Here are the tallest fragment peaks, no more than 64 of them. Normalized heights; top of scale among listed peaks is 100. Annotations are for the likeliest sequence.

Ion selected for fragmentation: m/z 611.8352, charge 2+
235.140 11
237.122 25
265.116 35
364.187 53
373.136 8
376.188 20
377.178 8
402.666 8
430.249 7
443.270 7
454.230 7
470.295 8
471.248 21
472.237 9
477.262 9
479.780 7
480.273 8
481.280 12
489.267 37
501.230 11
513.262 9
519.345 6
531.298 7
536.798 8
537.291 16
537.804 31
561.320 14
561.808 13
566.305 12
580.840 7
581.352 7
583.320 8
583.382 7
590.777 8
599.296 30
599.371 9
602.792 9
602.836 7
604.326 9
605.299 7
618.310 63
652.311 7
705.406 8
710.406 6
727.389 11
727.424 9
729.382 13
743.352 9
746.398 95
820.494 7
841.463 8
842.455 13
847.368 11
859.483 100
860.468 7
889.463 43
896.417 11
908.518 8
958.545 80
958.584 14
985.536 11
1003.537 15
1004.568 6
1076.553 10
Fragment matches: 376.188: y3 | 489.267: y4 | 618.310: y5 | 746.398: y6 | 859.483: y7 | 430.249: y7++ | 958.545: y8 | 479.780: y8++ | 561.320: y9++ | 265.116: b2 | 364.187: b3 | 477.262: b4 | 481.280: b8++ | 1076.553: b9 | 471.248: y4-H2O | 472.237: y4-NH3 | 729.382: y6-NH3 | 841.463: y7-H2O | 842.455: y7-NH3 | 237.122: a2 | 602.836: parent-H2O++ | 470.295: internal VIKE
Rank 1: TYVIKELNDK
Conf.: 99%
Runners-up: none close
Chemical formula: C55H91N13O18
Precursor mass error: -3.8 ppm
Protein match: D-galactose/methyl-galactoside binding periplasmic protein MglB (mglB, P0AEE5)
Location: 183-192
Protein's organism: Escherichia coli
Measured neutral mass: 1221.656 Da
Peptide ends: one end was not made by the enzyme
Order not shown by the fragments: none

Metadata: Organisms in this study: Saccharomyces cerevisiae and Escherichia coli str. K-12 substr. W3110. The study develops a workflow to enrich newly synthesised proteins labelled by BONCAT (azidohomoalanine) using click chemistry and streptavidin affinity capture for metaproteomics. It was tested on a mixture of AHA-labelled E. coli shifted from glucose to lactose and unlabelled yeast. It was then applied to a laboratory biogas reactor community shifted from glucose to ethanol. Ball-mill lysis, acetone or methanol/chloroform protein extraction, click-chemistry biotin tagging, enrichment on amino acid-blocked streptavidin beads with DTT elution, FASP tryptic digestion; nanoLC timsTOF Pro in PASEF mode. Sample conditions: extract: newly synthesised protein eluate (amino acid-blocked streptavidin beads). Digestion protease: trypsin. Instrument = Bruker Daltonics timsTOF series.